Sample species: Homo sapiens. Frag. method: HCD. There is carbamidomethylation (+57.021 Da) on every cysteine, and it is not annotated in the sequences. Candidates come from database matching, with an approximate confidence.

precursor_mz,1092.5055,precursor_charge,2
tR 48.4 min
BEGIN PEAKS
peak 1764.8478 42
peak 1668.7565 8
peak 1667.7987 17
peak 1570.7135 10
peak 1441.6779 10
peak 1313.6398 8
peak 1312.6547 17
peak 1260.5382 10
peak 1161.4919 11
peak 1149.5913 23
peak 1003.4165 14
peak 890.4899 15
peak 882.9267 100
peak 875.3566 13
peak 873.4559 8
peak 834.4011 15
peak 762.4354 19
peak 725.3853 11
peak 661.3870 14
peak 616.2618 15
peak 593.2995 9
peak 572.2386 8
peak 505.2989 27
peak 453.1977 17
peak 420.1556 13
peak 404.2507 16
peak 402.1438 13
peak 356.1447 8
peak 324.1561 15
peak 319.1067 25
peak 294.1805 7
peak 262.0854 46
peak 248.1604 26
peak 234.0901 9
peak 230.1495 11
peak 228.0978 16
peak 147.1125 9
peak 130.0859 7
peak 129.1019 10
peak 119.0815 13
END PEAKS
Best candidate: TCGTPPEEYCVQTGVTGVTK (prob. 99%)
PTMs: only the fixed ones
Chemical formula: C91H146N24O34S2
Calculated mass: 2182.9875 Da
Cleavages seen: 13 of 19
Protein match: Laminin subunit gamma-1 (LAMC1, P11047)
Residues: 68-87
Measured neutral mass: 2182.996 Da
Order taken from the database: T1-C2, P6-E8, C10-V11, G14-V15, G17-V18
Marked peaks: 129.1019 -> y1-18, 130.0859 -> y1-17, 147.1125 -> y1, 230.1495 -> y2-18, 234.0901 -> a2, 248.1604 -> y2, 262.0854 -> b2, 319.1067 -> b3, 324.1561 -> PPE internal, 356.1447 -> PEE internal, 402.1438 -> b4-18, 404.2507 -> y4, 420.1556 -> b4, 453.1977 -> PPEE internal, 505.2989 -> y5, 616.2618 -> PPEEY internal, 661.3870 -> y7, 762.4354 -> y8, 834.4011 -> y15^2, 882.9267 -> y16^2, 890.4899 -> y9, 1149.5913 -> y11, 1312.6547 -> y12, 1667.7987 -> y15, 1764.8478 -> y16